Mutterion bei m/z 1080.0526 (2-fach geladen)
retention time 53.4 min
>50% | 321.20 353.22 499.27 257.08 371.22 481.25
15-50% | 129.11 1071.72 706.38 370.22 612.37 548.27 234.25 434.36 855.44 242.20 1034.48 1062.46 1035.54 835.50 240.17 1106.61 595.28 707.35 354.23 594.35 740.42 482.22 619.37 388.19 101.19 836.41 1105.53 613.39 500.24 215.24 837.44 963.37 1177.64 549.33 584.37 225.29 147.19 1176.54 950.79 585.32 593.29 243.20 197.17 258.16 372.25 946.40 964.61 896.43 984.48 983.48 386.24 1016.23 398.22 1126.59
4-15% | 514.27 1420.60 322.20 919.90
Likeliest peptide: ELQQLKDQAAAQESANLSSK
Match confidence: 99%
PTMs: none | Molecular formula: C89H151N27O35 | Monoisotopic mass: 2158.0866 Da | Mass error: +1.9 ppm | Share of listed intensity explained: 55% | Bond coverage: 17 of 19 | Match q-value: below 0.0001 | Residues whose order the peaks leave open: E1-Q3
Ions assigned: 129.11 = y1-H2O | 147.19 = y1 | 215.24 = a2 | 225.29 = b2-H2O | 234.25 = y2 | 321.20 = y3 | 353.22 = b3-H2O | 371.22 = b3 | 372.25 = b3+i | 434.36 = y4 | 481.25 = b4-H2O | 499.27 = b4 | 500.24 = b4+i | 548.27 = y5 | 584.37 = a5 | 594.35 = b5-H2O | 595.28 = b5-NH3 | 612.37 = b5 | 619.37 = y6 | 706.38 = y7 | 740.42 = b6 | 835.50 = y8 | 855.44 = b7 | 946.40 = y9-NH3 | 963.37 = y9 | 983.48 = b8 | 1034.48 = y10 | 1105.53 = y11 | 1176.54 = y12

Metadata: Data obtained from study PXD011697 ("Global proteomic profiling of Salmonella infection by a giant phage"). In terms of species, the sample is from Salmonella phage SPN3US. The digestion used trypsin. Instrument of acquisition: Orbitrap Fusion Lumos. Low-resolution MS/MS; allow 0.5 m/z on fragment masses.